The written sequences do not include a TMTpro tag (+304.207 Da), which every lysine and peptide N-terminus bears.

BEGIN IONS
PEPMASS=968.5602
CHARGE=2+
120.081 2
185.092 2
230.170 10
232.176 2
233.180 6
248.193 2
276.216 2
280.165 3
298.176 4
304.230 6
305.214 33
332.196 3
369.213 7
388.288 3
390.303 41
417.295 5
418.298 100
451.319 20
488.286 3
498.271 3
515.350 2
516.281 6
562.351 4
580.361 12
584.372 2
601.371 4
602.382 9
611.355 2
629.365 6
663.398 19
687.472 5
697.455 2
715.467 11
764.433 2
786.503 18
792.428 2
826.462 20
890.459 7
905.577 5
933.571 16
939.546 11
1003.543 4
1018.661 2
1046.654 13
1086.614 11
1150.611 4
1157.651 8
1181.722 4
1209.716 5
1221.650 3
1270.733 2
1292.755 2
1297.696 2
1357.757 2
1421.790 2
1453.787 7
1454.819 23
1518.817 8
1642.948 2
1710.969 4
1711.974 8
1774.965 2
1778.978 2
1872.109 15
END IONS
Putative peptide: LPSLAFLYM[+15.9949]EK
Certainty: near certain, 99%
Could also be: none found
Mods: oxidation on M9; Calculated mass: 1935.1037 Da; Intensity explained: 83%; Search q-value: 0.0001; Protein match: Prolargin (Prelp, Q9JK53); Position in protein: 145-155; Species: Mus musculus; Neutral mass: 1935.106 Da; Order taken from the database: none
Assignments:
- 120.081: immonium F
- 185.092: int. PS
- 280.165: int. PSL-H2O
- 298.176: int. PSL
- 305.214: intact tag
- 332.196: int. LAF
- 369.213: int. PSLA
- 390.303: a1
- 418.298: b1
- 451.319: y1
- 515.350: b2
- 516.281: int. PSLAF
- 562.351: y2-H2O
- 580.361: y2
- 584.372: b3-H2O
- 602.382: b3
- 629.365: int. PSLAFL
- 663.398: y3-CH4SO
- 687.472: a4
- 697.455: b4-H2O
- 715.467: b4
- 786.503: b5
- 826.462: y4-CH4SO
- 890.459: y4
- 905.577: a6
- 933.571: b6
- 939.546: y5-CH4SO
- 1003.543: y5
- 1018.661: a7
- 1046.654: b7
- 1086.614: y6-CH4SO
- 1150.611: y6
- 1157.651: y7-CH4SO
- 1181.722: a8
- 1209.716: b8
- 1221.650: y7
- 1270.733: y8-CH4SO
- 1292.755: b9-CH4SO
- 1357.757: y9-CH4SO
- 1421.790: b10-CH4SO
- 1454.819: y10-CH4SO
- 1518.817: y10

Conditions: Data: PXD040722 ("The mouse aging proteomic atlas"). The sample was sourced from Mus musculus. Cleaved with trypsin. Spectra from Orbitrap Fusion Lumos.